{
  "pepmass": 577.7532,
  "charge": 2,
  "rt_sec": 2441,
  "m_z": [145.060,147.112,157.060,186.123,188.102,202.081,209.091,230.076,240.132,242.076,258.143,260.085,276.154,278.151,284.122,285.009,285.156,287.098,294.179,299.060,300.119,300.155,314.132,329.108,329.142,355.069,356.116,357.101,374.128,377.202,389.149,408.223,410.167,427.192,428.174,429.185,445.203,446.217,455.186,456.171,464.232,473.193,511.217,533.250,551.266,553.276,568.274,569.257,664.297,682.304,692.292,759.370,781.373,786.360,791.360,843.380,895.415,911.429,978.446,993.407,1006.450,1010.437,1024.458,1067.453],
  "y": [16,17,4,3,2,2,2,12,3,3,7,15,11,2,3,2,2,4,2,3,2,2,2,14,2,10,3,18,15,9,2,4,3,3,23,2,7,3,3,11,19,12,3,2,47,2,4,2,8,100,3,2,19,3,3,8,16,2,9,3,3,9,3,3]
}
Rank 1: SGDNVMSSTEK
Est. probability: 0.99
Mods: none
Monoisotopic mass: 1153.4921 Da
Cleavages seen: 10 of 10
Protein: Uncharacterized protein (B9G79_03775, A0A1Z3N5J8)
Protein's organism: Bdellovibrio bacteriovorus
Observed mass: 1153.492 Da
Assignments:
145.060	b2
147.112	y1
202.081	internal DN-CO
230.076	internal DN
242.076	b3-H2O
258.143	y2-H2O
260.085	b3
276.154	y2
287.098	internal GDN
329.142	internal DNV
356.116	b4-H2O
357.101	b4-NH3
374.128	b4
377.202	y3
445.203	a5
446.217	y4-H2O
455.186	b5-H2O
456.171	b5-NH3
464.232	y4
473.193	b5
533.250	y5-H2O
551.266	y5
664.297	y6-H2O
682.304	y6
781.373	y7
895.415	y8
993.407	y9-NH3
1010.437	y9
1067.453	y10

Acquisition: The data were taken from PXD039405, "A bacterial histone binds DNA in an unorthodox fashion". Recorded for this sample: organism: Bdellovibrio bacteriovorus; material: cells; extract: whole cell extract; method: Q Exactive, HCD, 120 min gradient. Protease: trypsin. Precursor fragmentation: HCD.